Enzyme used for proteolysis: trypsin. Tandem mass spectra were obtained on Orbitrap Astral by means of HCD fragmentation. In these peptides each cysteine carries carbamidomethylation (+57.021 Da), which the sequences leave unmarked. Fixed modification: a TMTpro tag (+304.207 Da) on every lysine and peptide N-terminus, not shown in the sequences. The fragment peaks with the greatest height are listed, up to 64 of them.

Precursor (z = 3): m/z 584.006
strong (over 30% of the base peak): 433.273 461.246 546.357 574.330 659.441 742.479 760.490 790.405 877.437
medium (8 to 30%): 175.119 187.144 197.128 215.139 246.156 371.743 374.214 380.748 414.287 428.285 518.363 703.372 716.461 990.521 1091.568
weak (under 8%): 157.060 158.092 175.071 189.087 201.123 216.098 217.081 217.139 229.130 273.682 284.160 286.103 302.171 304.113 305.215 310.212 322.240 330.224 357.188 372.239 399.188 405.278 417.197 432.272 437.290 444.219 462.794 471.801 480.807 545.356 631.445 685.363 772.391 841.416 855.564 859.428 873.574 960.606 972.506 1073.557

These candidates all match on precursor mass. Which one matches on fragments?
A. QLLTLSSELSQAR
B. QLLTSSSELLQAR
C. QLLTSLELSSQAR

A, peptide QLLTLSSELSQAR. Matches among the b and y ions: 16 for A, 9 for B and 12 for C.

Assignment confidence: almost certain
Matched peaks: internal SS-18 157.060, y1-17 158.092, internal SS 175.071, y1 175.119, internal LT-28 187.144, internal SE-28 189.087, internal LT-18 197.128, internal LS 201.123, internal LT 215.139, internal SQ 216.098, internal SE 217.081, y2-17 229.130, y2 246.156, internal TLS-18 284.160, internal SSE-18 286.103, internal TLS 302.171, internal SSE 304.113, tag ion 305.215, y3-17 357.188, y3 374.214, a1 405.278, internal LSSE 417.197, b1 433.273, y4-17 444.219, y4 461.246, a2 518.363, b2 546.357, y5 574.330, a3 631.445, b3 659.441, y6-18 685.363, y6 703.372, b4-18 742.479, b4 760.490, y7-18 772.391, y7 790.405, b5-18 855.564, y8-18 859.428, b5 873.574, y8 877.437, b6 960.606, y9-18 972.506, y9 990.521, y10-18 1073.557, y10 1091.568